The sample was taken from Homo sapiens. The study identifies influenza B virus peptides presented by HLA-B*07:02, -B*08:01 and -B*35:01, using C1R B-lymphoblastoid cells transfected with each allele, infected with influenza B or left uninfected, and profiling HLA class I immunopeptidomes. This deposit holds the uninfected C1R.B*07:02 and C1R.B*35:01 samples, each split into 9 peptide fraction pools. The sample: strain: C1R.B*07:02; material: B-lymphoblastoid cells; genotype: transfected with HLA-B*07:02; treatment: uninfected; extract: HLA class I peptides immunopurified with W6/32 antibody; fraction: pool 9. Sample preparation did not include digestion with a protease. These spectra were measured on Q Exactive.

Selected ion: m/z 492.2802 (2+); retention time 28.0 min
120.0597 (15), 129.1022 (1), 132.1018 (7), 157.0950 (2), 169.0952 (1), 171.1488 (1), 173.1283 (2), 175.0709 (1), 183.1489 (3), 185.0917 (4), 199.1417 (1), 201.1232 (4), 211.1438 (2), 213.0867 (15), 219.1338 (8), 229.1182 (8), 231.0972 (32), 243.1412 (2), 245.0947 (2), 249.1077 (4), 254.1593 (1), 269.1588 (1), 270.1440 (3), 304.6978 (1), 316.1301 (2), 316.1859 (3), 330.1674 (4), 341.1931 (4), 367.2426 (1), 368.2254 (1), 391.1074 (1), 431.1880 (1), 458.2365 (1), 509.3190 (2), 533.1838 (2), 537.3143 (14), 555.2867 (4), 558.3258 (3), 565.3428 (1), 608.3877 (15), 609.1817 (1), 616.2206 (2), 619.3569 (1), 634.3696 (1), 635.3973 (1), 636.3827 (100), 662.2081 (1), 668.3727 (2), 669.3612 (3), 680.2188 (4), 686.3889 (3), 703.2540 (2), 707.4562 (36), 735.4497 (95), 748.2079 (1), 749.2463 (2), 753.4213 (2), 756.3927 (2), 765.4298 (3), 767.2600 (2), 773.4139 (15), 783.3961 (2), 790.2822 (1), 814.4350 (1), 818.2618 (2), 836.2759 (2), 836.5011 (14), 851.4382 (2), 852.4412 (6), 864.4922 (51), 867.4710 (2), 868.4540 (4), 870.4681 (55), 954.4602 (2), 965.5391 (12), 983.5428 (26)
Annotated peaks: [(132.1018, "y1"), (219.1338, "y2"), (316.1859, "y3"), (558.3258, "y5"), (686.3889, "y6"), (773.4139, "y7"), (870.4681, "y8"), (211.1438, "b2"), (668.3727, "b6"), (765.4298, "b7"), (201.1232, "y2-H2O"), (669.3612, "y6-NH3"), (756.3927, "y7-NH3"), (183.1489, "a2")]
Interpretation: LPSQNKPSL, 99%
PTMs: none
Intensity explained: 17%
Backbone bonds with an ion: 7 of 8
Neutral mass: 982.546 Da
Residues the ladder does not order: N5-K6